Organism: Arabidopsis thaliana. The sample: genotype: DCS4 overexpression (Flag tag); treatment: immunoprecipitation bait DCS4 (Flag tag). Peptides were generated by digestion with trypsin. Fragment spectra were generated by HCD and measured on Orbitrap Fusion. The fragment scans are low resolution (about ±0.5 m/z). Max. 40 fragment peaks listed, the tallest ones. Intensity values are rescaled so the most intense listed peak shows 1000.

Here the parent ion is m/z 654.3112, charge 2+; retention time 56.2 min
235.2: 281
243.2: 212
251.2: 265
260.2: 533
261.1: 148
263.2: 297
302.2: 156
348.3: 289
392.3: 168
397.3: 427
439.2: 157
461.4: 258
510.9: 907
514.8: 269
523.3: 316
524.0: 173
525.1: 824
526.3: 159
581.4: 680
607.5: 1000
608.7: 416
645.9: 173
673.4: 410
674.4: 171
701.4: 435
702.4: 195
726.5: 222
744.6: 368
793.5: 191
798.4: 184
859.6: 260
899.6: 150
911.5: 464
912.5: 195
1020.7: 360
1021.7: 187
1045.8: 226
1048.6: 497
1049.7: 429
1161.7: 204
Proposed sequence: FDWDHPLHLQ, probability 99%
Precursor error: -1.2 ppm
Matched intensity: 52%
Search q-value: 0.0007
Neutral mass: 1306.608 Da
Residues the ladder does not order: F1-D2
Peak assignments: y_2 260.2, y_3 397.3, y_5 607.5, y_6 744.6, y_7 859.6, y_8 1045.8, y_8²⁺ 523.3, b_2 263.2, b_5 701.4, b_6 798.4, b_7 911.5, b_8 1048.6, b_8²⁺ 525.1, b_9 1161.7, y_2-NH3 243.2, a_2 235.2, b_5 iso1 702.4, b_7 iso1 912.5